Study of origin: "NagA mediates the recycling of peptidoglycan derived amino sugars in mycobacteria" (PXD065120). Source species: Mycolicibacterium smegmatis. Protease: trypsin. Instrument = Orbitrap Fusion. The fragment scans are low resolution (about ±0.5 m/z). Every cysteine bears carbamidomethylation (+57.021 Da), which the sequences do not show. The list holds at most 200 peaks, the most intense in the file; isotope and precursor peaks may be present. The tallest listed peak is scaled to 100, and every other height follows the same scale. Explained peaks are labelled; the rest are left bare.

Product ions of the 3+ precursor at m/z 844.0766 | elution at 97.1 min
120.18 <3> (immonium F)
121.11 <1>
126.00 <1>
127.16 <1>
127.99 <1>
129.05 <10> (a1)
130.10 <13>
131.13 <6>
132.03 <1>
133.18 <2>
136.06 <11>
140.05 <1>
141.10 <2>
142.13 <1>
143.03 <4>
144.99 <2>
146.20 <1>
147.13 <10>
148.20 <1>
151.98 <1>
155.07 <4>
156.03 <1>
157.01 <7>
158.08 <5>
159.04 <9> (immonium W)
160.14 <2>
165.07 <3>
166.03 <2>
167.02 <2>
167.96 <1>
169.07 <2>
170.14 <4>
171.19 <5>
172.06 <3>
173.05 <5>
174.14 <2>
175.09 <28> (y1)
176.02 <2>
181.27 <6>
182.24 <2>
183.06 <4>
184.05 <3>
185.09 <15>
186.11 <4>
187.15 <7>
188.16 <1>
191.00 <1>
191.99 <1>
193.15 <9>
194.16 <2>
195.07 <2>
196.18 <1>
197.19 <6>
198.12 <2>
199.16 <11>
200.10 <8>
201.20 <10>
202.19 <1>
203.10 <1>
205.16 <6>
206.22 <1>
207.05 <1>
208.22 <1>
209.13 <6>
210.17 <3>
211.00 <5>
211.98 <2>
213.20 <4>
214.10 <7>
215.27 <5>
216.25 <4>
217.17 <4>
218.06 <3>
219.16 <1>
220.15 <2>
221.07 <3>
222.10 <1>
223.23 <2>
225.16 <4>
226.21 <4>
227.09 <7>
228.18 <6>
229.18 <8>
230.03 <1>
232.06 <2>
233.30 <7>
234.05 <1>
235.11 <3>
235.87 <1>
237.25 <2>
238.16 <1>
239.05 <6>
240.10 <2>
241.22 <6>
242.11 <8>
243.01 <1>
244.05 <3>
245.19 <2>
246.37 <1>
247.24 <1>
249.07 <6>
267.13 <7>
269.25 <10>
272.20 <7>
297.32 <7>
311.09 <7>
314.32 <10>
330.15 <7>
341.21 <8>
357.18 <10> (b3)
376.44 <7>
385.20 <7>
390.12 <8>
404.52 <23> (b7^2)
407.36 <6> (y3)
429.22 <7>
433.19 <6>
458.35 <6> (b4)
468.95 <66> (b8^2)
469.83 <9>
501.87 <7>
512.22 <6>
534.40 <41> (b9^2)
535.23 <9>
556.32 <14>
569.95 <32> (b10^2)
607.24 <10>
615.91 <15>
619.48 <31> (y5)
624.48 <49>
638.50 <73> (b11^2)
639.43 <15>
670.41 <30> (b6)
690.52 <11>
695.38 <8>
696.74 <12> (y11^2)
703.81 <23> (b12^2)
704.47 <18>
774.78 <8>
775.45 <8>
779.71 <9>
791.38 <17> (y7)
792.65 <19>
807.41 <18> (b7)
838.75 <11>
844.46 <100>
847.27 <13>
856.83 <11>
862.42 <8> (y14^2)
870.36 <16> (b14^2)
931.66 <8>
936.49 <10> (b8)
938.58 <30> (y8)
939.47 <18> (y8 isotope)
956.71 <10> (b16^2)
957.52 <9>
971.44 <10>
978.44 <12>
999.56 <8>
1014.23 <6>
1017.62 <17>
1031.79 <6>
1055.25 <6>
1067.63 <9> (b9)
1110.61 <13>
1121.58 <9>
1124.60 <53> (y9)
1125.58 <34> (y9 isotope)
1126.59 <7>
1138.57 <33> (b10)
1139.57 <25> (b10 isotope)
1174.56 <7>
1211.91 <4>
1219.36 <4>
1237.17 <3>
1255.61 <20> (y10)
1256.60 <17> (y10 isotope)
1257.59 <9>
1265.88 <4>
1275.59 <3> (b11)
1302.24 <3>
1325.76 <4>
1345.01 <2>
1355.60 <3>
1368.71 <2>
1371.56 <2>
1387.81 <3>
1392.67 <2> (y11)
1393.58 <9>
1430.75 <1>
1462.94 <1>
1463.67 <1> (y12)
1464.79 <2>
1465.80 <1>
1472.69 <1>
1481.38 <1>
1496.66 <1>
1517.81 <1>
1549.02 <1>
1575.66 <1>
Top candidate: RAETVLHEMAHMWFGDLVTMR
Confidence: 99%
Formula: C111H172N32O30S3 | Calculated mass: 2529.2079 Da | Bond coverage: 14 of 20 | Organism: Mycolicibacterium smegmatis | Residues whose order the peaks leave open: R1-E3, V5-L6, G15-D16, L17-V18, T19-M20